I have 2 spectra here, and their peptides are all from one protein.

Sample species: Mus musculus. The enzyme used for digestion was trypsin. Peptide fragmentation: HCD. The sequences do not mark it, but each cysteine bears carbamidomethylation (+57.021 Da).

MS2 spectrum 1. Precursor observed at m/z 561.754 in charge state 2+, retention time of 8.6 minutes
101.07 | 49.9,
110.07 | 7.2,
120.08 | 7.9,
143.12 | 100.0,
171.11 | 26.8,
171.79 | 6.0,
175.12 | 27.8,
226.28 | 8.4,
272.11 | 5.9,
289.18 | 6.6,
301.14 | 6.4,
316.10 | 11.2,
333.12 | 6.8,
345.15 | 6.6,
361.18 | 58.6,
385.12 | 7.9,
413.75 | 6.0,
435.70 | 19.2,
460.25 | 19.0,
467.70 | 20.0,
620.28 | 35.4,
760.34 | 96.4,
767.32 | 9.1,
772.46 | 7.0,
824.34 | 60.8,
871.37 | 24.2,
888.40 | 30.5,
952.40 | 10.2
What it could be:
* GLQGM[Oxidation]CVGER (confidence 0.99)
Ion assignments:
101.07 | 49.9 imm Q,
110.07 | 7.2 unknown,
120.08 | 7.9 unknown,
143.12 | 100.0 a2,
171.11 | 26.8 b2,
171.79 | 6.0 unknown,
175.12 | 27.8 y1,
226.28 | 8.4 unknown,
272.11 | 5.9 unknown,
289.18 | 6.6 unknown,
301.14 | 6.4 unknown,
316.10 | 11.2 unknown,
333.12 | 6.8 int. QGM[Oxidation],
345.15 | 6.6 unknown,
361.18 | 58.6 y3,
385.12 | 7.9 unknown,
413.75 | 6.0 unknown,
435.70 | 19.2 unknown,
460.25 | 19.0 y4,
467.70 | 20.0 y8-H2O(2+),
620.28 | 35.4 y5,
760.34 | 96.4 y7-CH4SO,
767.32 | 9.1 y6,
772.46 | 7.0 unknown,
824.34 | 60.8 y7,
871.37 | 24.2 unknown,
888.40 | 30.5 y8-CH4SO,
952.40 | 10.2 y8

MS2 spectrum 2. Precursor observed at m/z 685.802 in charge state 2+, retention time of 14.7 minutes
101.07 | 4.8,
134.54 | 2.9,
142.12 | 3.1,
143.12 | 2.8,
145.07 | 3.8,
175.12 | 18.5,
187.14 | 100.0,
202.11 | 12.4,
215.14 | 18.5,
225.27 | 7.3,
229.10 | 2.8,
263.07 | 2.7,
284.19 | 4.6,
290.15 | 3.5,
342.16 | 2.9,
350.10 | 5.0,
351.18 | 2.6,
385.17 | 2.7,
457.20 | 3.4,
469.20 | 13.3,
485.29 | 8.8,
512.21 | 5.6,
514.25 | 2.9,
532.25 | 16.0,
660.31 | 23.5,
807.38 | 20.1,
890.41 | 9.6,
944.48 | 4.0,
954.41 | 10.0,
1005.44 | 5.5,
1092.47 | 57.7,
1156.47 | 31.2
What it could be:
* TISDM[Oxidation]FQNQDR (confidence 0.99)
Ion assignments:
101.07 | 4.8 imm Q,
134.54 | 2.9 unknown,
142.12 | 3.1 unknown,
143.12 | 2.8 unknown,
145.07 | 3.8 unknown,
175.12 | 18.5 y1,
187.14 | 100.0 a2,
202.11 | 12.4 unknown,
215.14 | 18.5 b2,
225.27 | 7.3 unknown,
229.10 | 2.8 unknown,
263.07 | 2.7 int. DM[Oxidation],
284.19 | 4.6 unknown,
290.15 | 3.5 y2,
342.16 | 2.9 unknown,
350.10 | 5.0 int. SDM[Oxidation],
351.18 | 2.6 unknown,
385.17 | 2.7 unknown,
457.20 | 3.4 unknown,
469.20 | 13.3 unknown,
485.29 | 8.8 unknown,
512.21 | 5.6 unknown,
514.25 | 2.9 unknown,
532.25 | 16.0 y4,
660.31 | 23.5 y5,
807.38 | 20.1 y6,
890.41 | 9.6 y7-CH4SO,
944.48 | 4.0 unknown,
954.41 | 10.0 y7,
1005.44 | 5.5 y8-CH4SO,
1092.47 | 57.7 y9-CH4SO,
1156.47 | 31.2 y9

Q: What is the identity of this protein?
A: Peptidyl-prolyl cis-trans isomerase FKBP10 (Fkbp10, Q61576).

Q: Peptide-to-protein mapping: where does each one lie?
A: GLQGMCVGER (441-450), TISDMFQNQDR (545-555).

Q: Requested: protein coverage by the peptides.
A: 21 of 581 residues covered (4%).